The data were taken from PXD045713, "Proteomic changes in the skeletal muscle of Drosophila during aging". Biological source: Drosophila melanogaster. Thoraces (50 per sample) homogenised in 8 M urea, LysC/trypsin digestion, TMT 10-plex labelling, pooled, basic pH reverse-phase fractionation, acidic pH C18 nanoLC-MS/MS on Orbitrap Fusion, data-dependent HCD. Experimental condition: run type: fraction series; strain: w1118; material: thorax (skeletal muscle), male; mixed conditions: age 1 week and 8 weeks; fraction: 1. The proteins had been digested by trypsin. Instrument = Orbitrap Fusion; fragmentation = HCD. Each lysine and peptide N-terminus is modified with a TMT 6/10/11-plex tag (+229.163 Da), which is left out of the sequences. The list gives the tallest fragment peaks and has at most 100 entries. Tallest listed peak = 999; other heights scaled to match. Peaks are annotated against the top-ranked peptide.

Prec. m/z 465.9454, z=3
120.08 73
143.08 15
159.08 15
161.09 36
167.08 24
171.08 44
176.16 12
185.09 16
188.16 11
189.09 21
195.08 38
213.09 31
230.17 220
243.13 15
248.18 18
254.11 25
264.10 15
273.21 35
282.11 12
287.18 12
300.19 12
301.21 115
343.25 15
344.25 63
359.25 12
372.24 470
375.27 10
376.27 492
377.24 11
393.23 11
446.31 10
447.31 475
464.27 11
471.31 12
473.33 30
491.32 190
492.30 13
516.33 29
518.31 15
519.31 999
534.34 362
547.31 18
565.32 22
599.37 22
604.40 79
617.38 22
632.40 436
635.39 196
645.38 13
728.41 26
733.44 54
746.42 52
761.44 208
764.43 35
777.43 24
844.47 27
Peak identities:
120.08,immonium F
159.08,internal SA
161.09,internal TS-CO
171.08,internal TS-H2O
189.09,internal TS
230.17,tag ion
243.13,internal LE
273.21,a1
301.21,b1
344.25,a2
359.25,y1-NH3
372.24,b2
376.27,y1
447.31,y2
491.32,a3
516.33,y3-H2O
519.31,b3
534.34,y3
604.40,a4
617.38,y4-H2O
632.40,b4
635.39,y4
733.44,a5
746.42,y5-H2O
761.44,b5
764.43,y5
844.47,b6-H2O
Possible identities:
1. AAFLETSAK, probability 99%
PTMs: only the fixed ones; Theoretical neutral mass: 1394.8175 Da; Error: -2.2 ppm; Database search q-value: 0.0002; Measured neutral mass: 1394.814 Da; Order not fixed by the main ion series: none